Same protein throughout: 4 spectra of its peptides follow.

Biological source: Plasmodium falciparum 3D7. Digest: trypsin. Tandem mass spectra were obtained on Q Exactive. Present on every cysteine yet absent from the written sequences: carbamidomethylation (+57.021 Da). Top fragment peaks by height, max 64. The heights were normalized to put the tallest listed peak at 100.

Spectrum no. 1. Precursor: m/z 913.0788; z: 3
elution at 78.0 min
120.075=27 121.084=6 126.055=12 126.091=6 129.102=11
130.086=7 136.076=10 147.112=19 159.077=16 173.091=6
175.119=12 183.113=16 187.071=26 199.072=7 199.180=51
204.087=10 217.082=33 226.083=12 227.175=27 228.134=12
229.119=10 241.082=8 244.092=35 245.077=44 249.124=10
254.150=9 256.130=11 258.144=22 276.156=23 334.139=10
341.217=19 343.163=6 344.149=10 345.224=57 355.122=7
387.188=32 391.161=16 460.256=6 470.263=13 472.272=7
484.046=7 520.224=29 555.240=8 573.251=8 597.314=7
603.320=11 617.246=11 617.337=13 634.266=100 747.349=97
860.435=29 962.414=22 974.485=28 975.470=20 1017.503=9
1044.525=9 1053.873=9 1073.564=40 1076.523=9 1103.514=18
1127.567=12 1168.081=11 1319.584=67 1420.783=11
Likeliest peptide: IINEFDDDIDEVSEENLLNDEEK, 99%
Fragment annotation: y5 = 634.27; y6 = 747.35; b11 = 1319.58; a2 = 199.18; int(DE) = 245.08; int(NE) = 244.09; int(SE) = 217.08; y3-H2O = 387.19; y4 = 520.22; y7 = 860.44; y8 = 974.49; b2 = 227.18; y2 = 276.16; b8 = 962.41; y2-H2O = 258.14; y1 = 147.11; b3 = 341.22; y9 = 1103.51; int(NEF) = 391.16; b4 = 470.26; b5 = 617.34; int(NE-H2O) = 226.08; int(IN) = 228.13; y5-NH3 = 617.25; y1-H2O = 129.10; int(DI) = 229.12; int(SE-H2O) = 199.07; y1-NH3 = 130.09; int(LND) = 343.16

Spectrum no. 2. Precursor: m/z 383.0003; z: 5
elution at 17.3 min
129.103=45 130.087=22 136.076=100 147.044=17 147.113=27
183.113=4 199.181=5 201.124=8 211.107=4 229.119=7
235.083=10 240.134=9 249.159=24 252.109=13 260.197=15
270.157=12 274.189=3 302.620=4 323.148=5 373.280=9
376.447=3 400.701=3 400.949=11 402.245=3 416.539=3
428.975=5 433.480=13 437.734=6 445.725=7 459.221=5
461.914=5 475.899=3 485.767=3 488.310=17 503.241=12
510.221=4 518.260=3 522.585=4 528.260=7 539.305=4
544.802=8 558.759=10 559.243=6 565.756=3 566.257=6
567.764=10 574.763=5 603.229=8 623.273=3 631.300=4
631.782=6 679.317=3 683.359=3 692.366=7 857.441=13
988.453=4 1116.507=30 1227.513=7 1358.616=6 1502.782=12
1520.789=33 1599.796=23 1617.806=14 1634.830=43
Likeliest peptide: YINHASHTQNEKDILK, 99%
Fragment annotation: imm. Y = 136.08; y1-H2O = 129.10; y14 = 1634.83; y13 = 1520.79; y1 = 147.11; a2 = 249.16; y1-NH3 = 130.09; y4 = 488.31; y2 = 260.20; y14-NH3 = 1617.81; int(NH) = 252.11; y13-H2O = 1502.78; y3 = 373.28; int(DI-CO) = 201.12; y9^2+ = 544.80; b4 = 528.26; int(DI) = 229.12; y12^2+ = 692.37; b10-H2O^2+ = 574.76; int(NHA) = 323.15; y12^3+ = 461.91; y8-NH3^2+ = 485.77; y12-H2O^2+ = 683.36

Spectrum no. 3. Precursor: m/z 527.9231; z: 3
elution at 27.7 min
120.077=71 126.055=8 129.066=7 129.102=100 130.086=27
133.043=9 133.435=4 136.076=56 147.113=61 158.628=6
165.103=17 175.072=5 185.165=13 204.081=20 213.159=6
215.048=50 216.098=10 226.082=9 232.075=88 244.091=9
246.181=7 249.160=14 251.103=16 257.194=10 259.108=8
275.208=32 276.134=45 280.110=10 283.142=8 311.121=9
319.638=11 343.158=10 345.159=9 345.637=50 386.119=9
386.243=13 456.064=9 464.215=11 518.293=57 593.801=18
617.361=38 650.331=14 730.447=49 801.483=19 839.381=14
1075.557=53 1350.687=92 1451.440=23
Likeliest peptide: ACFQNCALVNEKK, 99%
Fragment annotation: y1-H2O = 129.10; y11 = 1350.69; b2 = 232.08; y1 = 147.11; y4 = 518.29; y9 = 1075.56; y6 = 730.45; int(FQ) = 276.13; y5 = 617.36; y2 = 275.21; y1-NH3 = 130.09; a2 = 204.08; y7 = 801.48; y10-NH3^2+ = 593.80; int(LV-CO) = 185.17; y3-H2O = 386.24; int(NE-CO) = 216.10; imm. C(cam) = 133.04; int(NE) = 244.09; int(CAL) = 345.16; int(NE-H2O) = 226.08; int(LV) = 213.16

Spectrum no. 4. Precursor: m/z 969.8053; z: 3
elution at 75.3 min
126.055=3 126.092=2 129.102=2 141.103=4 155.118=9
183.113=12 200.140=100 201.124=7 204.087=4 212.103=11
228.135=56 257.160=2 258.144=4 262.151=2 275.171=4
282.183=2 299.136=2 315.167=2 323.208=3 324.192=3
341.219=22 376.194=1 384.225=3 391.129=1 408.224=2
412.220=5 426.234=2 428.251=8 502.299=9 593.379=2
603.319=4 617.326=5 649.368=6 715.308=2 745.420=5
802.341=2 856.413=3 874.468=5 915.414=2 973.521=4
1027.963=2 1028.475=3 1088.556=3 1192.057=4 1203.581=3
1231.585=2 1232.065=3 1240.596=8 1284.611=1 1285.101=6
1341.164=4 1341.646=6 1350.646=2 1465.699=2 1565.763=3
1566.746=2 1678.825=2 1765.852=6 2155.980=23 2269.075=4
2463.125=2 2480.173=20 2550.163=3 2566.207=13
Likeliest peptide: NIISPNITCESLTNFDDVEKDNIQK, 99%
Fragment annotation: a2 = 200.14; b2 = 228.14; y18 = 2155.98; b3 = 341.22; y21 = 2480.17; int(IS-H2O) = 183.11; int(PN) = 212.10; y4 = 502.30; y21^2+ = 1240.60; b4 = 428.25; int(IS) = 201.12; y15 = 1765.85; y5 = 617.33; int(ISPN) = 412.22; y7 = 874.47; y6 = 745.42; y19 = 2269.08; y8 = 973.52; y20^2+ = 1192.06; y2-NH3 = 258.14; y2 = 275.17; y9 = 1088.56; y13 = 1565.76; b3-H2O = 323.21; y21-NH3^2+ = 1232.07; b3-NH3 = 324.19; y22-NH3 = 2550.16; y10 = 1203.58; y2-H2O = 257.16; int(SPN) = 299.14; int(PNITCE) = 715.31; y21-H2O^2+ = 1231.59; y21-NH3 = 2463.13; y17^2+ = 1027.96; int(PNIT) = 426.23; y11 = 1350.65; y1-H2O = 129.10; y14 = 1678.83; int(TCE) = 391.13

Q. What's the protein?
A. Apical sushi protein (PF3D7_0405900, Q8I1W9).

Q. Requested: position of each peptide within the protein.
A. ACFQNCALVNEKK (191-203), IINEFDDDIDEVSEENLLNDEEK (463-485), YINHASHTQNEKDILK (553-568), NIISPNITCESLTNFDDVEKDNIQK (677-701).

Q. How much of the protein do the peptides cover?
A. They cover 77 of 731 residues (11%).